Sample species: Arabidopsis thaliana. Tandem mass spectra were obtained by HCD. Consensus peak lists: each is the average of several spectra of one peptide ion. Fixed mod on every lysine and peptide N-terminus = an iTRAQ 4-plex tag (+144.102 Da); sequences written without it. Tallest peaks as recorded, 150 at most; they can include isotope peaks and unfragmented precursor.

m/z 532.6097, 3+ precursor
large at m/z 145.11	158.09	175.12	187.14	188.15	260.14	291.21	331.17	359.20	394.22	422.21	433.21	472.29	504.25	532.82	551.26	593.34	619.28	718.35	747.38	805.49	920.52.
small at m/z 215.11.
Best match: GGYEITIVDASNGR, 99%
Mods: only the fixed ones | Molecular formula: C65[13C]3H110N19[15N]O24 | Explained intensity: 54% | Protein: Cytochrome f (petA, P56771) | Taxon: Arabidopsis thaliana | Stretches of unproven order: G1-Y3, I5-I7, S11-G13
Interpreted peaks: 175.12 y1, 433.21 y4, 504.25 y5, 619.28 y6, 718.35 y7, 422.21 b3, 551.26 b4, 158.09 y1-NH3, 215.11 y2-NH3, 747.38 b6-H2O, 394.22 a3, 145.11 tag ion